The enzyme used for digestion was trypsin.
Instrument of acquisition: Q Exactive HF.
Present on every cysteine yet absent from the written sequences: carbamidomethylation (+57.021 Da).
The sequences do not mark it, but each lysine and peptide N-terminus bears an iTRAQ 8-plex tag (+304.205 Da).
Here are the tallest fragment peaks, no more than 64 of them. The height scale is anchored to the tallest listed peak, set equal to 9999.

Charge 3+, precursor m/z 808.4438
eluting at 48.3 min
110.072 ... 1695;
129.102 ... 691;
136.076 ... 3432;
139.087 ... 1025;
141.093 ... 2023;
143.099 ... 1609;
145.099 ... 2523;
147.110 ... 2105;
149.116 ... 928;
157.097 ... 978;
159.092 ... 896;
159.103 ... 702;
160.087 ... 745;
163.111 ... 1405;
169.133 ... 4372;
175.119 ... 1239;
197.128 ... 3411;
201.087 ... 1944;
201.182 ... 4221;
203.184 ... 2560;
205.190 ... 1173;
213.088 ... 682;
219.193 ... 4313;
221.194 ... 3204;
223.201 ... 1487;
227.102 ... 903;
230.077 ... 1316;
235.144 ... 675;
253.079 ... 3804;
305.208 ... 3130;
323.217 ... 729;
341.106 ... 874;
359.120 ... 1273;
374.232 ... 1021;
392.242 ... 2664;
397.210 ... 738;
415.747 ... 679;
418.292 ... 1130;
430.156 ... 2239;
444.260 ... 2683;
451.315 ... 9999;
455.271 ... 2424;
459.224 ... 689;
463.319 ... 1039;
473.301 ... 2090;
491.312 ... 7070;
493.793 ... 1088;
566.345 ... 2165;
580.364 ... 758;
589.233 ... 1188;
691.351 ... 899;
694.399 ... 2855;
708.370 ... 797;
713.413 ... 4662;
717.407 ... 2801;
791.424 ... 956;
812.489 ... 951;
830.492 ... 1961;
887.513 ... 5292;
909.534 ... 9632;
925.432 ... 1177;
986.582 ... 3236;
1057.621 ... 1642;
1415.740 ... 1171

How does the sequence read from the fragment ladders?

The precursor at m/z 808.4438, charge 3+, has a neutral mass of 2422.310 Da.

y series, C-terminal end first, starting from the mass of water plus a proton (19.018):
y1 451.315: +432.297 = K(+304.21)
y2 566.345: +115.030 = D
y3 713.413: +147.068 = F
y4 812.489: +99.076 = V
y5 909.534: +97.045 = P
From the last y ion up to MH+: 1513.78 = a gap that this step does not resolve

b series, N-terminal end first, starting from the mass of a proton (1.007):
b1 392.242: +391.235 = S with the terminal +304.21
b2 491.312: +99.070 = V
b4 717.407: +226.095 = maybe E + P; order not shown
b5 830.492: +113.085 = L/I
b6 887.513: +57.021 = G
b7 986.582: +99.069 = V
b8 1057.621: +71.039 = A
b 1415.740: +358.119 = a gap that this step does not resolve

The complement of y 909.534 lies 99.05 from b 1415.740: V

The steps fix SV{226.095}LGVA{358.119}VPVFDK, where a mass stands for residues that they leave open. Any L could be I.

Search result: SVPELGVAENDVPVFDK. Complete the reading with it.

The gap of 226.095 is PE, calculated 226.095.
The gap of 358.119 is END, calculated 358.112.
Its calculated mass is 2422.321 Da, and the precursor gives 2422.310.

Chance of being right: 99%
Peak labels: 129.102: internal GV-CO | 157.097: internal GV | 169.133: internal VP-CO | 197.128: internal VP | 201.087: internal AE | 227.102: internal PE | 230.077: internal ND | 341.106: internal END-H2O | 359.120: internal END | 392.242: b1 | 397.210: internal PELG | 430.156: internal AEND | 451.315: y1 | 455.271: y5(2+) | 459.224: internal PVFD | 463.319: a2 | 473.301: b2-H2O | 491.312: b2 | 566.345: y2 | 713.413: y3 | 717.407: b4 | 812.489: y4 | 830.492: b5 | 887.513: b6 | 909.534: y5 | 986.582: b7 | 1057.621: b8 | 1415.740: b11